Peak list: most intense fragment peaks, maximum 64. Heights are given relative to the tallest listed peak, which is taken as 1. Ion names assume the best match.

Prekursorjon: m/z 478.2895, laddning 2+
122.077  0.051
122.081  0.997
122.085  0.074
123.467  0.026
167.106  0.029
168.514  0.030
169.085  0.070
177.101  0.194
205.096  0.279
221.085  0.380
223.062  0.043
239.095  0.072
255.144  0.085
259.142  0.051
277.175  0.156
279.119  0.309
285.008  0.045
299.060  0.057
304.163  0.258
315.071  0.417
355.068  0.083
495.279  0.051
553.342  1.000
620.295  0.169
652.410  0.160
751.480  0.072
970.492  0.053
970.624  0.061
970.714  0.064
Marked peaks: 553.34 (y5) | 277.18 (y5++) | 652.41 (y6) | 751.48 (y7) | 205.10 (b2) | 304.16 (b3) | 255.14 (y2-NH3) | 177.10 (a2)
Peptide: GFVVPALPR
Confidence in the match: 0.90
PTMs: none
Formula: C46H74N12O10
Theoretical neutral mass: 954.5651 Da
Cleavages seen: 3 of 8
Protein: CCT-theta (SS50377_13452, V6M0I9)
Residues whose order the peaks leave open: G1-F2, P5-R9

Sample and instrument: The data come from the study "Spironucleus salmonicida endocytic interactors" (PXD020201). organism=Spironucleus salmonicida. Sample conditions: extract: native anti-HA co-immunoprecipitation eluate. The digestion used trypsin. Instrument of acquisition: Orbitrap Fusion Lumos.